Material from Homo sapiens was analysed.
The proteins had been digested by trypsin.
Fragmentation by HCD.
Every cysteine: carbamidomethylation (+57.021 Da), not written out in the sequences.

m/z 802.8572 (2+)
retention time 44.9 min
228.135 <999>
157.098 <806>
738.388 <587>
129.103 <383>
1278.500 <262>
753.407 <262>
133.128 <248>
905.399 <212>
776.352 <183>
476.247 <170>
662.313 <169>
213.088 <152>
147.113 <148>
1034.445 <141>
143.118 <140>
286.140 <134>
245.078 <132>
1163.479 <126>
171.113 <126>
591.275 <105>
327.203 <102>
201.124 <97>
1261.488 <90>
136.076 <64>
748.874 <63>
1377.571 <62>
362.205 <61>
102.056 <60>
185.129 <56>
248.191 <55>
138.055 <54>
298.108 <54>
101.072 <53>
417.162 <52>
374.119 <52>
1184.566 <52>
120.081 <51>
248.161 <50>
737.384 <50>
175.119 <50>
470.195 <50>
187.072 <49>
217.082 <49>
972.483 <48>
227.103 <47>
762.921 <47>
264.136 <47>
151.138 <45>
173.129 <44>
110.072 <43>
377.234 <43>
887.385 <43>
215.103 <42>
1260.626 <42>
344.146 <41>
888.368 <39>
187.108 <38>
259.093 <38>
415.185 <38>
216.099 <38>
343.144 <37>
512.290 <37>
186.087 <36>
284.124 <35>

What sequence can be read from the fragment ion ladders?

The precursor ion at m/z 802.8572 carries charge 2+, so its neutral mass is 1603.700 Da.

y series from the C-terminal end, starting value H2O + H+ (19.018):
y1 147.113: +128.095 = K
y2 248.161: +101.048 = T
y3 362.205: +114.044 = N
y4 476.247: +114.042 = N
y5 591.275: +115.028 = D
y6 662.313: +71.038 = A
y7 776.352: +114.039 = N
y8 905.399: +129.047 = E
y9 1034.445: +129.046 = E
y10 1163.479: +129.034 = E
y12 1377.571: +214.092 = maybe D + V; order not shown
From the last y ion to the intact peptide (MH+): 227.14 = maybe A + R, or L/I + N, or Q + V; order not shown

From a start of one proton (1.007), the b ions read from the N-terminal end:
b? 157.098: +156.091 = maybe R, or G + V; order not shown
b? 228.135: +71.037 = A
b? 327.203: +99.068 = V

Joining the ladders at b 327.203 and y 1163.479: 115.03 = D

Reading, N- to C-terminus: {156.091}AVDEEENADNNTK (unresolved stretches are given as masses).

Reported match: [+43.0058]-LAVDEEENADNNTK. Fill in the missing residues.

156.091 = [+43.0058]-L (calculated 156.090)
Peptide mass: 1603.696 Da (calculated).

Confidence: near certain
Assigned peaks:
imm(E) 102.056
a1 129.103
int. AV-CO 143.118
y1 147.113
b1 157.098
int. AV 171.113
int. NA 186.087
int. AD 187.072
int. VD-CO 187.108
int. VD 215.103
int. NT 216.099
int. DE-CO 217.082
b2 228.135
int. DE 245.078
y2 248.161
int. EE 259.093
int. AVD 286.140
b3 327.203
int. VDE 344.146
y3 362.205
int. DEE 374.119
int. AVDE 415.185
y4 476.247
y5 591.275
y6 662.313
y7 776.352
y8-H2O 887.385
y8-NH3 888.368
y8 905.399
y9 1034.445
y10 1163.479
y11-NH3 1261.488
y12 1377.571